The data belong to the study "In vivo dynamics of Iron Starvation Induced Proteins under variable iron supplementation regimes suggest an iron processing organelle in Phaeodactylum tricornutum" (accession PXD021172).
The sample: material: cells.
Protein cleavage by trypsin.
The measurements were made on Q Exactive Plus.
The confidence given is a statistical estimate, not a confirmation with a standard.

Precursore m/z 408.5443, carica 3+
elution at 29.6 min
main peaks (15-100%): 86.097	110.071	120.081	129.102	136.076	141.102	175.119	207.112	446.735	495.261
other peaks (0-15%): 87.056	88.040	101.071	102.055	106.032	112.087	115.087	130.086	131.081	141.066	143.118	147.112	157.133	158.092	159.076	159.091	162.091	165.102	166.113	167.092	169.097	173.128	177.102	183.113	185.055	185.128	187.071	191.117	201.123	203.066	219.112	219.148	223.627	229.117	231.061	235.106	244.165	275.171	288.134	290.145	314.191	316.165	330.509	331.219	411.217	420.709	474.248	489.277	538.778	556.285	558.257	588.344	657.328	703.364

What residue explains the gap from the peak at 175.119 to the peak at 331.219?
The spacing comes out at 156.100. That corresponds to arginine (R), residue mass 156.101.

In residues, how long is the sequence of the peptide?
10 residues long.

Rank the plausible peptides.
FSPAFVEDRR
Confidence: 99%

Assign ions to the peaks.
D immonium	88.04
E immonium	102.06
R-NH3 immonium	112.09
F immonium	120.08
y1-NH3	158.09
y2++	166.11
y1	175.12
a2	207.11
y3++	223.63
b2	235.11
y2-NH3	314.19
int PAF	316.17
y8+++	330.51
y2	331.22
y6++	411.22
y7++	446.74
y8++	495.26
y9++	538.78
y4-NH3	558.26
y5-NH3	657.33